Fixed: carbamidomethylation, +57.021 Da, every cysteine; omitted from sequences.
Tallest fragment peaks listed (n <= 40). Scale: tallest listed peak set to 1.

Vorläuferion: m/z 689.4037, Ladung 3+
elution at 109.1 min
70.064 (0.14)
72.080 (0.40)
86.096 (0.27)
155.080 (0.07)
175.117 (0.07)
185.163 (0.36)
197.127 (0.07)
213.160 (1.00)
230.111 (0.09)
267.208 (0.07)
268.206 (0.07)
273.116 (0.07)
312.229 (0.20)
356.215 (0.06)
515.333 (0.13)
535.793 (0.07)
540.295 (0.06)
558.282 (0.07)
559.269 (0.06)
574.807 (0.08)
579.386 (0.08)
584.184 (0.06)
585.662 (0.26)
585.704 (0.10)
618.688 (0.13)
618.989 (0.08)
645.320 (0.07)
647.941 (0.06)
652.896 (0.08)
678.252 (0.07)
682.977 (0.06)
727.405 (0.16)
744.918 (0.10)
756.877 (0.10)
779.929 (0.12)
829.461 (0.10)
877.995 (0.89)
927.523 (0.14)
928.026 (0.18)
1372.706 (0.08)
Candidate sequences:
* VLVPVAVLEGQVIPDQVIR with a sodium ion in place of a proton (+21.982 Da) (unlocalised) (40%)
Precursor neutral mass: 2065.189 Da
Fragment ions: 213.160 b2 | 877.995 y16++ | 72.080 V immonium | 185.163 a2 | 86.096 L/I immonium | 585.662 y16+++ | 312.229 b3 | 928.026 y17++ isotope | 727.405 y6 | 70.064 P immonium | 927.523 y17++ | 515.333 y4 | 618.688 y17+++ | 779.929 y14++ | 829.461 y15++ | 579.386 b6 | 197.127 internal-VP | 175.117 y1

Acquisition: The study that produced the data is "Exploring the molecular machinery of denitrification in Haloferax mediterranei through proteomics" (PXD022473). Derived from Haloferax mediterranei ATCC 33500. Recorded for this sample: strain: R-4 (ATCC 33500); material: membrane fraction (detergent micelles); genotype: wild type; treatment: anaerobic with 50 mM nitrate (denitrifying); time: 6 days anaerobic incubation; medium: 20% salt water with 0.5% yeast extract; extract: Triton X-100 solubilised membrane proteins; method: reversed-phase peptide LC, positive ESI QTOF, Auto MS/MS. The proteins underwent trypsin digestion. The technique used to fragment the peptides was CID.